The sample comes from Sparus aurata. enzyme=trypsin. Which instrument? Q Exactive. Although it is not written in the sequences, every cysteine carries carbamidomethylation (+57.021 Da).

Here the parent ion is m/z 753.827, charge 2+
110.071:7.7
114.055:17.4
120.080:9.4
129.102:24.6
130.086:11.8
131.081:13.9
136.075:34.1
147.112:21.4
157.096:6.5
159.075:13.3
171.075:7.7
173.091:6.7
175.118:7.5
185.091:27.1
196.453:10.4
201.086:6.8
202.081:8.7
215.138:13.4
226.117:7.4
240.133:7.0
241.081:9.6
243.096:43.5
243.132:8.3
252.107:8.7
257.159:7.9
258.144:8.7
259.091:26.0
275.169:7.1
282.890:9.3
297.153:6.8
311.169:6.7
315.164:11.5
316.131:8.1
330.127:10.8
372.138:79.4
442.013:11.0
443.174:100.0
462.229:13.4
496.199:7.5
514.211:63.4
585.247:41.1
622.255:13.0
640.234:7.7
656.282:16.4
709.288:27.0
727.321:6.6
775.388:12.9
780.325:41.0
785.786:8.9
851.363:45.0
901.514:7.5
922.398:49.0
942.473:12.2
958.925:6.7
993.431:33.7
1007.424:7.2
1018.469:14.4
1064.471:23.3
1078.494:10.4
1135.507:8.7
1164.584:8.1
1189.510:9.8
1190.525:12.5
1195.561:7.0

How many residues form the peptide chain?
Its length is 15 residues.

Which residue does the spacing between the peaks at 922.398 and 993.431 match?
The distance between the peaks is 71.033, which fits the residue mass of alanine (A), 71.037.

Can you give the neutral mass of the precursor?
The calculation (m/z − 1.00728) × 2 returns 1505.639 Da.

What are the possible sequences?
{"[Acetyl]-AEEAAAAAASCSNNK": "99%"}

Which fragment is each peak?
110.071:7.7 ?
114.055:17.4 b1
120.080:9.4 ?
129.102:24.6 y1-H2O
130.086:11.8 y1-NH3
131.081:13.9 internal AS-CO
136.075:34.1 ?
147.112:21.4 y1
157.096:6.5 ?
159.075:13.3 internal AS
171.075:7.7 ?
173.091:6.7 internal EA-CO
175.118:7.5 ?
185.091:27.1 ?
196.453:10.4 ?
201.086:6.8 internal EA
202.081:8.7 internal SN
215.138:13.4 ?
226.117:7.4 ?
240.133:7.0 ?
241.081:9.6 internal EE-H2O
243.096:43.5 b2
243.132:8.3 ?
252.107:8.7 ?
257.159:7.9 ?
258.144:8.7 ?
259.091:26.0 internal EE
275.169:7.1 ?
282.890:9.3 ?
297.153:6.8 ?
311.169:6.7 ?
315.164:11.5 ?
316.131:8.1 ?
330.127:10.8 internal EEA
372.138:79.4 b3
442.013:11.0 ?
443.174:100.0 b4
462.229:13.4 y4
496.199:7.5 b5-H2O
514.211:63.4 b5
585.247:41.1 b6
622.255:13.0 y5
640.234:7.7 ?
656.282:16.4 b7
709.288:27.0 y6
727.321:6.6 b8
775.388:12.9 ?
780.325:41.0 y7
785.786:8.9 ?
851.363:45.0 y8
901.514:7.5 ?
922.398:49.0 y9
942.473:12.2 ?
958.925:6.7 ?
993.431:33.7 y10
1007.424:7.2 ?
1018.469:14.4 ?
1064.471:23.3 y11
1078.494:10.4 ?
1135.507:8.7 y12
1164.584:8.1 ?
1189.510:9.8 ?
1190.525:12.5 ?
1195.561:7.0 ?

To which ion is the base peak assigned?
Identity of m/z 443.174: b4 - the first 4 residues (AEEA), charge 1+.

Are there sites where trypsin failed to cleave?
Missed cleavages: none.